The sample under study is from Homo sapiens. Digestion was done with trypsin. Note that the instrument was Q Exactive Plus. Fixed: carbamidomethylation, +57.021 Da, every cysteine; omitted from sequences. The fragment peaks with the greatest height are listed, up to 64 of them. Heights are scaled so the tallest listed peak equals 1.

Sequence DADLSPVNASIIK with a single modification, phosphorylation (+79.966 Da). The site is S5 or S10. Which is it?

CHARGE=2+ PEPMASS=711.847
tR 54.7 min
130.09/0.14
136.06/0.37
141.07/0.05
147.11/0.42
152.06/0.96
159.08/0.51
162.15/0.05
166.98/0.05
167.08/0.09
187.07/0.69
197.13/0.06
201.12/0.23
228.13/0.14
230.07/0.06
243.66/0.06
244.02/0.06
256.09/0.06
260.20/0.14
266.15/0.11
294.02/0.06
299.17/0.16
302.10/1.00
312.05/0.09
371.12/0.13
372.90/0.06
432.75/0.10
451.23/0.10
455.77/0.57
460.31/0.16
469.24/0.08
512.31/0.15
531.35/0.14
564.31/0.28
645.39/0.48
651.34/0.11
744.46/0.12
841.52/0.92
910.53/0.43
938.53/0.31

The peptide is DADLS[Phospho]PVNASIIK; the site is S5. Ion evidence (y4+ at 460.31, y6+ at 645.39 and y8+ at 841.52) fits S5, not S10.

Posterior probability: 99%
Peaks accounted for: b3+ 302.10 | y8+ 841.52 | b2+ 187.07 | y9-H3PO4++ 455.77 | a2+ 159.08 | y6+ 645.39 | y9-H3PO4+ 910.53 | y1+ 147.11 | internal SI 201.12 | y4+ 460.31 | y10-H3PO4++ 512.31 | y5+ 531.35 | y1-NH3+ 130.09 | y2+ 260.20 | y7+ 744.46 | internal PVNAS 469.24 | internal PV 197.13